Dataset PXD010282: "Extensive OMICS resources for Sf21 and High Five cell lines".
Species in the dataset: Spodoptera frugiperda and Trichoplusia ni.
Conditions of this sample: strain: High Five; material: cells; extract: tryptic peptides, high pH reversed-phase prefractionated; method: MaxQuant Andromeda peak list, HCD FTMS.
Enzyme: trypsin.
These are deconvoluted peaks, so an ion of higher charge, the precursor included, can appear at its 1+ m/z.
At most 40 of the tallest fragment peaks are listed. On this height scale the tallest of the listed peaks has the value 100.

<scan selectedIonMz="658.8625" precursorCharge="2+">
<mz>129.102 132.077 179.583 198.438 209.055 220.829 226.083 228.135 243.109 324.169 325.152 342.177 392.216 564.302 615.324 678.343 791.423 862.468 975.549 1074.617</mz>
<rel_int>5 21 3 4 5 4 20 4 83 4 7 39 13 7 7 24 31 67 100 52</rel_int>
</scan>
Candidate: NQVLALNTASGTK (0.99)
PTMs: none | Chemical formula: C55H97N17O20 | Precursor error: +0.7 ppm | Explained intensity: 91% | Cleavages seen: 7 of 12 | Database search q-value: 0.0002 | Protein match: Box C/D snoRNA protein 1 (LOC113493685, A0A7E5VGN8) | Organism: Trichoplusia ni | Measured neutral mass: 1315.710 Da | Residues whose order the peaks leave open: N1-Q2, T8-A9, S10-K13
Explained peaks:
129.102 → y1-H2O
226.083 → b2-NH3
228.135 → internal QV
243.109 → b2
324.169 → b3-H2O
325.152 → b3-NH3
342.177 → b3
392.216 → y4
564.302 → y6
678.343 → y7
791.423 → y8
862.468 → y9
975.549 → y10
1074.617 → y11